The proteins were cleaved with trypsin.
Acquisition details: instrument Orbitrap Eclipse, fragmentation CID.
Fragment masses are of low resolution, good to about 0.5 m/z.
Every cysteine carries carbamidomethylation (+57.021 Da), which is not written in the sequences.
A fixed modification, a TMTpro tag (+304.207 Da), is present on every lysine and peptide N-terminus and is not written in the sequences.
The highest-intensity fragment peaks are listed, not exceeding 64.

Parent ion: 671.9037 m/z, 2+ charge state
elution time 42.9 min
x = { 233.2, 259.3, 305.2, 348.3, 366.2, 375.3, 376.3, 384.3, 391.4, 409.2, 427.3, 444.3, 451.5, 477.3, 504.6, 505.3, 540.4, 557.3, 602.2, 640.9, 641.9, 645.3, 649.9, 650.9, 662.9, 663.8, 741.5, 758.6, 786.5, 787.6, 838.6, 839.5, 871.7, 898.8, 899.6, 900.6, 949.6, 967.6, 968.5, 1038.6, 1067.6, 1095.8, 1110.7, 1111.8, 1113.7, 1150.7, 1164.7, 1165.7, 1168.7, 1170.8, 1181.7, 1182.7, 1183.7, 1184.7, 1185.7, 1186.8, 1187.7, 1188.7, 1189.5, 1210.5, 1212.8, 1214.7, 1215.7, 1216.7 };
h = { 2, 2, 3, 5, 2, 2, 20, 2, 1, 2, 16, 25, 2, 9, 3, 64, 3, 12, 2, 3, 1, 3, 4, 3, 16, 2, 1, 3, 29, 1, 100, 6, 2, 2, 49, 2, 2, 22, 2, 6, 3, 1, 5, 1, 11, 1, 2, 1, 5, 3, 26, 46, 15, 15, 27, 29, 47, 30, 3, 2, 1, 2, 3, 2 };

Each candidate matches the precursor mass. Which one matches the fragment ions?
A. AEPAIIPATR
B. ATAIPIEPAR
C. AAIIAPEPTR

Candidate A, AEPAIIPATR. Matching the b and y ions to the spectrum gives 12 for A, 6 for B and 4 for C.

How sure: near certain
Peak identities: a1+ = 348.3, b1+ = 376.3, y4-NH3+ = 427.3, y4+ = 444.3, a2+ = 477.3, b2+ = 505.3, y5-NH3+ = 540.4, y5+ = 557.3, b3+ = 602.2, p-H2O++ = 662.9, b5+ = 786.5, b5+ isotope = 787.6, y8+ = 838.6, y8+ isotope = 839.5, b6+ = 899.6, b6+ isotope = 900.6, y9-H2O+ = 949.6, y9+ = 967.6, y9+ isotope = 968.5, b8+ = 1067.6, b9-H2O+ = 1150.7, b9+ = 1168.7